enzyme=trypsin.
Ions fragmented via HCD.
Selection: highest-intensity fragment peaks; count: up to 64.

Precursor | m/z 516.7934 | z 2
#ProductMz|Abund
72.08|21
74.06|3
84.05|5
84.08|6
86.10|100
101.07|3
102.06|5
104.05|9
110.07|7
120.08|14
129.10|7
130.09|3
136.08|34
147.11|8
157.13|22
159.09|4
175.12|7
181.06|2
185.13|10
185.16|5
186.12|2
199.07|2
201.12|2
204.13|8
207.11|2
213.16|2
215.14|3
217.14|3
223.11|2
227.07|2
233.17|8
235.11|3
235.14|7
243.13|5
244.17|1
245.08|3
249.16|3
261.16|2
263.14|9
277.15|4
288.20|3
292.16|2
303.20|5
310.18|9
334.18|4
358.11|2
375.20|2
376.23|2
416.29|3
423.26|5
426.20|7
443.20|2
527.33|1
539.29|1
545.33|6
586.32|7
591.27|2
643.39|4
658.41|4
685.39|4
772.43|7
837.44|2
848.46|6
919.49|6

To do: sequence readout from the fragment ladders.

Precursor m/z 516.7934, charge 2+, neutral mass 1031.572 Da.

y ions read from the C-terminal end; the starting point is water plus a proton (19.018):
y1 147.11: +128.09 = K
y2 310.18: +163.07 = Y
y3 423.26: +113.08 = L/I
y4 586.32: +163.06 = Y
y5 685.39: +99.07 = V
y6 848.46: +163.07 = Y
y7 919.49: +71.03 = A
What is left from the last y ion to MH+: 113.09 = L/I

Record: peptide LAYVYLYK, matched; mass 1031.569 Da, calculated. Telling L from I takes more than these masses.

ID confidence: 0.99
Peak labels: 72.08 (imm V), 84.08 (imm K-NH3), 86.10 (imm L/I), 129.10 (y1-H2O), 130.09 (y1-NH3), 136.08 (imm Y), 147.11 (y1), 157.13 (a2), 185.13 (b2), 207.11 (AY-CO internal), 235.11 (AY internal), 235.14 (YV-CO internal), 249.16 (YL-CO internal), 263.14 (YV internal), 277.15 (YL internal), 292.16 (y2-H2O), 310.18 (y2), 334.18 (AYV internal), 376.23 (VYL internal), 423.26 (y3), 426.20 (YVY internal), 539.29 (YVYL internal), 586.32 (y4), 685.39 (y5), 848.46 (y6), 919.49 (y7)